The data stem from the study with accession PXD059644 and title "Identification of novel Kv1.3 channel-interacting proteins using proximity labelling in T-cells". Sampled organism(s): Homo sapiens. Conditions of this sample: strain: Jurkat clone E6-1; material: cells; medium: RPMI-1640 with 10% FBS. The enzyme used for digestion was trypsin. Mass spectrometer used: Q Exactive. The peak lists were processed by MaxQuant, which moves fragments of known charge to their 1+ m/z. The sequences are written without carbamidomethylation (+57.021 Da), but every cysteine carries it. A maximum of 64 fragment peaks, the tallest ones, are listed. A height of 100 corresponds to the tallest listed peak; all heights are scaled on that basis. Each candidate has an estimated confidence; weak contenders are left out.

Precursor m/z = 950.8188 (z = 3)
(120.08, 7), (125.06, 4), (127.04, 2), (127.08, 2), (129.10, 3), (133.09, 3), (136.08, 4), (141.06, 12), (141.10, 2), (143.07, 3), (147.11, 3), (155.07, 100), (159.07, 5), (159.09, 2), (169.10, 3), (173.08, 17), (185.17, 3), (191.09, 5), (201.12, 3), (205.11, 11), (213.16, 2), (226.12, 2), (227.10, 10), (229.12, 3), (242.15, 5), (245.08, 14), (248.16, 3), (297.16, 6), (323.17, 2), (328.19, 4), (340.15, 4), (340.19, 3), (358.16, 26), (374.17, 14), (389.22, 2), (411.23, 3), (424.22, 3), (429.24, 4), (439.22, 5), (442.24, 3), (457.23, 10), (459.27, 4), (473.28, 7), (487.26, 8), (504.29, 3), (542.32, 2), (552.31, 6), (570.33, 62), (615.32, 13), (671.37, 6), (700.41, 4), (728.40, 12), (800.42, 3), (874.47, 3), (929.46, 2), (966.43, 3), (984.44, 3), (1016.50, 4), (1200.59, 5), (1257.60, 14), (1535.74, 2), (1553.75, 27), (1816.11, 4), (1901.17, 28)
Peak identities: 147.11 [y1 +K], 248.16 [y2 +T], 473.28 [y4 +PQ], 570.33 [y5 +P], 671.37 [y6 +T], 800.42 [y7 +E], 929.46 [y8 +E], 1016.50 [y9 +S], 1200.59 [y11 +PS], 1257.60 [y12 +G], 1553.75 [y15 +PAQ], 245.08 [b2 +ED], 358.16 [b3 +L], 457.23 [b4 +V], 129.10 [y1-H2O], 1535.74 [y15-H2O], 340.15 [b3-H2O], 439.22 [b4-H2O], 429.24 [a4], 297.16 [internal-PAQ], 323.17 [internal-PPQ], 328.19 [internal-DLV], 340.19 [internal-LPE], 374.17 [internal-PEF], 389.22 [internal-FLQ], 424.22 [internal-TPPQ], 487.26 [internal-LPEF], 615.32 [internal-PEFLQ], 728.40 [internal-PEFLQL], 120.08 [immonium F]
Leading candidate: EDLVLPEFLQLPAQGPSSEETPPQTK
Confidence in the match: 99%
PTMs: none
Elemental formula: C127H200N30O44
Calculated mass: 2849.4335 Da
Matched intensity: 51%
Bonds covered: 14 of 25
Neutral mass: 2849.435 Da